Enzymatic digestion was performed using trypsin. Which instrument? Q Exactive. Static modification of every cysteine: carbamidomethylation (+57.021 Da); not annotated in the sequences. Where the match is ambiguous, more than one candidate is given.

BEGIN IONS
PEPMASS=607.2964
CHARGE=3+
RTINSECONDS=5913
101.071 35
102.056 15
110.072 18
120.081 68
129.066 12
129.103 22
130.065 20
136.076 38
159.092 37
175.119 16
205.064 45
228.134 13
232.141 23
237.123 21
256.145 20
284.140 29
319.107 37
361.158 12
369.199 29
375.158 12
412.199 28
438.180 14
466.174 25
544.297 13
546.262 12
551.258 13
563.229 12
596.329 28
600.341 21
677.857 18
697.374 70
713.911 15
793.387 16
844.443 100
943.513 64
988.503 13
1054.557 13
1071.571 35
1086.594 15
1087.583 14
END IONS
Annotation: 175.119 (y(1)) | 232.141 (y(2)) | 369.199 (y(3)) | 596.329 (y(5)) | 697.374 (y(6)) | 844.443 (y(7)) | 943.513 (y(8)) | 1071.571 (y(9)) | 677.857 (y(11)^2) | 205.064 (b(2)) | 319.107 (b(3)) | 466.174 (b(4)) | 563.229 (b(5)) | 438.180 (a(4)) | 228.134 (QV internal) | 256.145 (PW-28 internal) | 284.140 (PW internal) | 412.199 (PWQ internal) | 101.071 (immonium Q) | 110.072 (immonium H) | 120.081 (immonium F) | 159.092 (immonium W)
Best candidate: M(+15.99)GNFPWQVFTNIHGR
How sure: 0.99
Modified residues: oxidation on M1
Calculated mass: 1818.8624 Da
Intensity explained: 72%
Backbone bonds with an ion: 12 of 14
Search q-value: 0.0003
Observed mass: 1818.867 Da
Residues whose order the peaks leave open: M1-G2, N11-I12